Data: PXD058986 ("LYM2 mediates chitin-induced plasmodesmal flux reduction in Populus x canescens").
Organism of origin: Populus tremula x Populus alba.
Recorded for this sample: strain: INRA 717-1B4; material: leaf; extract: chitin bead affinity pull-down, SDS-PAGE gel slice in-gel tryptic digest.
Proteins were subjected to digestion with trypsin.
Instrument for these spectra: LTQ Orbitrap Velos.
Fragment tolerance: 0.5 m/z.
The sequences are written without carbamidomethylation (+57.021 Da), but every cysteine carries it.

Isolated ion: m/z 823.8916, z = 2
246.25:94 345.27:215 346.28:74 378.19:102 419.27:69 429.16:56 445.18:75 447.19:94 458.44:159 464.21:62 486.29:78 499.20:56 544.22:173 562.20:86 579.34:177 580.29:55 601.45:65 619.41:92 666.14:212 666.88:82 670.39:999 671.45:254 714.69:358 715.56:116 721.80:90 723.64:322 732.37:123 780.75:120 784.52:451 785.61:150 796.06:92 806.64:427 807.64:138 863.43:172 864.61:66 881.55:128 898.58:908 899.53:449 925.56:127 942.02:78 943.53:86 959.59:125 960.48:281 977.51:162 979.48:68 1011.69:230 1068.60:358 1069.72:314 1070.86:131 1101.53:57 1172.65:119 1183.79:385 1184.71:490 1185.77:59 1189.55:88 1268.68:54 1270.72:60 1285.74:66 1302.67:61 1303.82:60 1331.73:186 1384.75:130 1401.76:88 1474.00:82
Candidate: SN(deam)NFDGLNNPDIVAR
Assignment confidence: 45%
Runners-up: SNN(deam)FDGLNNPDIVAR (prob. 30%); something else (prob. 25%)
Marked peaks for the leading candidate: 246.25 y2, 345.27 y3, 447.19 b4-NH3, 458.44 y4, 464.21 b4, 562.20 b5-NH3, 579.34 b5, 580.29 b5 isotope, 619.41 b6-NH3, 666.14 y12 2+, 670.39 y6, 671.45 y6 isotope, 732.37 b7-NH3, 780.75 y14 2+, 784.52 y7, 785.61 y7 isotope, 863.43 b8, 864.61 b8 isotope, 881.55 y8-NH3, 898.58 y8, 899.53 y8 isotope, 960.48 b9-NH3, 977.51 b9, 1011.69 y9, 1068.60 y10, 1183.79 y11, 1189.55 b11, 1285.74 b12-NH3, 1302.67 b12, 1303.82 b12 isotope, 1384.75 b13-NH3, 1401.76 b13